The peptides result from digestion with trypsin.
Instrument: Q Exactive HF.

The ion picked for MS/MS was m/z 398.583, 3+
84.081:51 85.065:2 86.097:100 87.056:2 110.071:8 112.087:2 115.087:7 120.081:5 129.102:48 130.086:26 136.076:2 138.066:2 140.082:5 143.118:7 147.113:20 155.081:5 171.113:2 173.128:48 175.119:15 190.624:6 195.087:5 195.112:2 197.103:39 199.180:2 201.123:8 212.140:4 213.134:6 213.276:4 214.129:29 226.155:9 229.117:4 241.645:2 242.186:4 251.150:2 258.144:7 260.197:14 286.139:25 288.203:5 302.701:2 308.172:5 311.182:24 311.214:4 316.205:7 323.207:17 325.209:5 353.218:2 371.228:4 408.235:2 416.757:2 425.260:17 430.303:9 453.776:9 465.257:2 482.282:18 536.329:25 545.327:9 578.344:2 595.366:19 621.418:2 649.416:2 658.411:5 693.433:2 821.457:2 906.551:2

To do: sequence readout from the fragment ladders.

The uncharged mass of the precursor at m/z 398.583 (3+) is 1192.727 Da.

Start at 19.018 (water plus a proton) and follow the y series from the C-terminus:
y1 147.113: +128.095 = K
y2 260.197: +113.084 = L/I
y4 430.303: +170.106 = a gap (could be A + V, or G + L/I, in either order)
y5 545.327: +115.024 = D
y6 658.411: +113.084 = L/I
What is left from the last y ion to MH+: 535.32 = a gap, left open

The b series goes from the N-terminus, and its starting value is a proton (1.007):
b2 214.129: +213.122 = a gap (could be G + R, or N + V, in either order)
b3 311.182: +97.053 = P
b4 408.235: +97.053 = P
b5 536.329: +128.094 = K
b6 649.416: +113.087 = L/I
b8 821.457: +172.041 = a gap (could be D + G, in either order)
Final b -> MH+ less water: 354.27 = a gap, left open

b 821.457 plus y 430.303 differs from the neutral mass plus two protons by 57.02 = G
b 821.457 plus y 260.197 differs from the neutral mass plus two protons by 113.09 = L/I

Result: {213.122}PPKLDGLLK, incomplete where a mass is shown. Each L may be isoleucine.

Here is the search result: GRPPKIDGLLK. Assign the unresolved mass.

The gap of 213.122 is GR, calculated 213.123.
Whole peptide: calculated 1192.729 Da, measured 1192.727.

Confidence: almost certain
Matched peaks: 84.081 = Imm-K-NH3 | 86.097 = Imm-L/I | 112.087 = Imm-R-NH3 | 129.102 = y1-H2O+ | 130.086 = y1-NH3+ | 143.118 = int GL-CO | 147.113 = y1+ | 171.113 = int GL | 195.112 = int PP | 197.103 = b2-NH3+ | 201.123 = int ID-CO | 214.129 = b2+ | 226.155 = int PK | 229.117 = int ID | 242.186 = y2-H2O+ | 260.197 = y2+ | 286.139 = int IDG | 311.182 = b3+ | 316.205 = b6-H2O++ | 323.207 = int PPK | 325.209 = b6++ | 408.235 = b4+ | 430.303 = y4+ | 536.329 = b5+ | 545.327 = y5+ | 621.418 = a6+ | 649.416 = b6+ | 658.411 = y6+ | 821.457 = b8+